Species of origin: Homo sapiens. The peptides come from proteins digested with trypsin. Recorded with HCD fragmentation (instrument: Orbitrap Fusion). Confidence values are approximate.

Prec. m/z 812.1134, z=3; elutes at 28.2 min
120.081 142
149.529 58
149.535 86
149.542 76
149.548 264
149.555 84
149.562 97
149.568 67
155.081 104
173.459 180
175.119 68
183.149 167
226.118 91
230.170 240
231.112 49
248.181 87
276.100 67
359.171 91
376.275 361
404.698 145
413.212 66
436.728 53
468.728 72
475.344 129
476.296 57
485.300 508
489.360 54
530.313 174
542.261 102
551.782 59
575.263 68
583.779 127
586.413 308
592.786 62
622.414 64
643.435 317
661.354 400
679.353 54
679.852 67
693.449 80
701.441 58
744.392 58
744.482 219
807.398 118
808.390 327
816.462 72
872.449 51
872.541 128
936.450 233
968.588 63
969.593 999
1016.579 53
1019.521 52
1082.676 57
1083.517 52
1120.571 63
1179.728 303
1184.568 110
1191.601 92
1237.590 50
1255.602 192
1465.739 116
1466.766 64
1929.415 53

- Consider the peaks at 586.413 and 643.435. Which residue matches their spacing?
  The residue mass of glycine (G) is 57.021, which matches the gap of 57.022.

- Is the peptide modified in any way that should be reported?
  Yes, record a TMT 6/10/11-plex tag on the N-terminus, oxidation on M6 and a TMT 6/10/11-plex tag on K20.

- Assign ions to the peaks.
  376.275 -> y1; 489.360 -> y2; 586.413 -> y3; 643.435 -> y4; 744.482 -> y5; 872.541 -> y7; 969.593 -> y8; 485.300 -> y8(2+); 1082.676 -> y9; 1179.728 -> y10; 530.313 -> b4; 661.354 -> b5; 808.390 -> b6; 936.450 -> b7; 1083.517 -> b8; 1184.568 -> b9; 1255.602 -> b10; 1465.739 -> b12; 476.296 -> y8-H2O(2+); 744.392 -> b6-CH4SO; 872.449 -> b7-CH4SO; 1019.521 -> b8-CH4SO; 1120.571 -> b9-CH4SO; 1191.601 -> b10-CH4SO; 1237.590 -> b10-H2O; 155.081 -> internal PG; 226.118 -> internal PGA; 276.100 -> internal M(ox)Q; 120.081 -> immonium F; 230.170 -> cleaved tag

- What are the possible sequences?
  (tmt)-TAGAMM(ox)QFTAPIPGATGPIK(tmt)
P(correct): 99%

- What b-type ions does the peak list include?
  b4, b5, b6, b7, b8, b9, b10 and b12.

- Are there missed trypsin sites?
  The peptide contains none.